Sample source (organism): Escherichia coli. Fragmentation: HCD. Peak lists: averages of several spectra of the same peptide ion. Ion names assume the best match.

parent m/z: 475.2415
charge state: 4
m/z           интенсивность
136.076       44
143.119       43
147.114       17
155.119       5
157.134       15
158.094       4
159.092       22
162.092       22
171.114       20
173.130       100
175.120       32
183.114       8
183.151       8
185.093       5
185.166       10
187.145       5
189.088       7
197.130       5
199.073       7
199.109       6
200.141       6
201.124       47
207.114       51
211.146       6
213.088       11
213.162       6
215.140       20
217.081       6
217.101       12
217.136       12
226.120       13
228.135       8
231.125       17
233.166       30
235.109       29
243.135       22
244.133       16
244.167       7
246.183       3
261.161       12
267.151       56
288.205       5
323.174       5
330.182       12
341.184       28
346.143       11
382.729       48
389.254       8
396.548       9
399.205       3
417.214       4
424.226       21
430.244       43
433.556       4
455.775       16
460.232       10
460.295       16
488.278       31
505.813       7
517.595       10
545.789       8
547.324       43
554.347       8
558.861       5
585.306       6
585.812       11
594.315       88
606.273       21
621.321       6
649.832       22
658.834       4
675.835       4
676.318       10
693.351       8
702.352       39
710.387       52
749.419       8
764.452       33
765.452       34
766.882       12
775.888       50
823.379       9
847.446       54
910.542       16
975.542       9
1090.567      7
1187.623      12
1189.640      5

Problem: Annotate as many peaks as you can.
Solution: 175.12 (y1 +R) | 288.21 (y2 +L) | 389.25 (y3 +T) | 460.30 (y4 +A) | 547.32 (y5 +S) | 710.39 (y6 +Y) | 847.45 (y7 +H) | 424.23 (y7^2) | 975.54 (y8 +K) | 488.28 (y8^2) | 1090.57 (y9 +D) | 545.79 (y9^2) | 1187.62 (y10 +P) | 594.32 (y10^2) | 396.55 (y10^3) | 658.83 (y11^2 +E) | 702.35 (y12^2 +S) | 775.89 (y13^2 +F) | 517.60 (y13^3) | 235.11 (b2 +FS) | 676.32 (b11^2) | 158.09 (y1-NH3) | 585.31 (y10-H2O^2) | 649.83 (y11-H2O^2) | 766.88 (y13-H2O^2) | 217.10 (b2-H2O) | 330.18 (b3-H2O) | 207.11 (a2) | 173.13 (int. SI-CO) | 183.11 (int. SI-H2O) | 185.09 (int. PD-CO) | 187.15 (int. TL-CO) | 189.09 (int. SE-CO) | 197.13 (int. TL-H2O) | 199.07 (int. SE-H2O) | 201.12 (int. SI) | 213.09 (int. PD) | 215.14 (int. TL) | 217.08 (int. SE) | 233.17 (int. IF-CO) | 244.13 (int. DK) | 261.16 (int. IF) | 341.18 (int. PDK) | 136.08 (imm Y)

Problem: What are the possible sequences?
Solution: FSIFSEPDKHYSATLR (very strong, 99%)

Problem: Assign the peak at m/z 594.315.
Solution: m/z 594.315 is due to y10^2, that is, the last 10 residues (PDKHYSATLR), charge 2+.